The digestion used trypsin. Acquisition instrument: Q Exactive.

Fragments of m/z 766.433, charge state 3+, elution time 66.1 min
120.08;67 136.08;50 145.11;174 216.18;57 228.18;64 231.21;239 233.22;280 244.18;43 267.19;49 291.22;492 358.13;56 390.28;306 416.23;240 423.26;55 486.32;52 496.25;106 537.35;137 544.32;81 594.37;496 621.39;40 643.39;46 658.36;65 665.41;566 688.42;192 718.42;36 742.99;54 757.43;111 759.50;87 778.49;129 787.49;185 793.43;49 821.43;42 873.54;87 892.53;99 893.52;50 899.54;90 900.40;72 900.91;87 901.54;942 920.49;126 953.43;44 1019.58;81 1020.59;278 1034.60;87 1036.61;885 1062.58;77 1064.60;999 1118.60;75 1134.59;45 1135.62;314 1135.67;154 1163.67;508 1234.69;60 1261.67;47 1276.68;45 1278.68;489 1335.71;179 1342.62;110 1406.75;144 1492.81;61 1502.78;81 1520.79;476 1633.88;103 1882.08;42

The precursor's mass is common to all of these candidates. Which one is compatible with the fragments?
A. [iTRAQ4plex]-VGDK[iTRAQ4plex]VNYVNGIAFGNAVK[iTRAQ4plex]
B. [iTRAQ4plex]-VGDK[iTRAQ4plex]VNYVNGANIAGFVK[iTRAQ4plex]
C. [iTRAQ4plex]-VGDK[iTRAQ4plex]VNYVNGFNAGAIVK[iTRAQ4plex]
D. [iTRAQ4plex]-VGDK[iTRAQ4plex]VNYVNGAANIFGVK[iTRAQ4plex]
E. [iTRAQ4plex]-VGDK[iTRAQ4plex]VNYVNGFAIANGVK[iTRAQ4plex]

Pick B, [iTRAQ4plex]-VGDK[iTRAQ4plex]VNYVNGANIAGFVK[iTRAQ4plex]. The b and y ion matches total 11 for A, 16 for B, 11 for C, 13 for D and 11 for E.

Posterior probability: 90%
Annotation:
120.08: imm(F)
136.08: imm(Y)
145.11: whole tag
216.18: a1
244.18: b1
291.22: y1
390.28: y2
416.23: b3
486.32: internal K[iTRAQ4plex]VN
537.35: y3
544.32: internal GDK[iTRAQ4plex]V
594.37: y4
665.41: y5
688.42: b4
759.50: a5
778.49: y6
787.49: b5
873.54: a6
892.53: y7
901.54: b6
1020.59: y9
1036.61: a7
1064.60: b7
1135.67: a8
1163.67: b8
1502.78: b12-NH3
1882.08: y15